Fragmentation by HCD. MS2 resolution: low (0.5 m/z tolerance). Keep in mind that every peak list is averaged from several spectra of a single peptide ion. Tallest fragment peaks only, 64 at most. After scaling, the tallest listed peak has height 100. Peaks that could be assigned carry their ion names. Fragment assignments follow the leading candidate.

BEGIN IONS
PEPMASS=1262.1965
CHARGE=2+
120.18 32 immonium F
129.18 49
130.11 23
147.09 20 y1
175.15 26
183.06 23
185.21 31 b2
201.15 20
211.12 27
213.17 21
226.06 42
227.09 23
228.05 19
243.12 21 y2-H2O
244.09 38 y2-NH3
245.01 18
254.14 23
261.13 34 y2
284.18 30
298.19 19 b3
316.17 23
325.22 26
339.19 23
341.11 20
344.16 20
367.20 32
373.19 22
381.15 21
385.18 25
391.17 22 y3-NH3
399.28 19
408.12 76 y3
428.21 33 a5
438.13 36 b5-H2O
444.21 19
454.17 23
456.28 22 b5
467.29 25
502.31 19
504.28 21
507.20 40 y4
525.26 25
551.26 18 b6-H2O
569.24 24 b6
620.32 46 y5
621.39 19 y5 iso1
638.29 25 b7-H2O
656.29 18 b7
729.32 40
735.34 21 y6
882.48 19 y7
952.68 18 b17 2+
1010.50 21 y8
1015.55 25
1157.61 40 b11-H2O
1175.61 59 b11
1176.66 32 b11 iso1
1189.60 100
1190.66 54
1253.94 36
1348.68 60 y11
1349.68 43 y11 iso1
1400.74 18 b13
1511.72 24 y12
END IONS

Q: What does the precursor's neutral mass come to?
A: 2522.378 Da, found by subtracting 1.00728 from the m/z and multiplying the difference by 2.

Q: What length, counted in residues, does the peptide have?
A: Number of residues: 22.

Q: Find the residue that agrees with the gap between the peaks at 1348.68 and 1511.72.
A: The difference is 163.04, which corresponds to tyrosine (Y), residue mass 163.06.

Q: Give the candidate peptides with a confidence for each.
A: LAIGTLSIDKYPQIQFDLVFNK
P(correct): 99%

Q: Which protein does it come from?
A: Histone deacetylase HDT2 (HDT2, Q9M4U5), residues 51 to 72.

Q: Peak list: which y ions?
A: y1, y2, y3, y4, y5, y6, y7, y8, y11 and y12.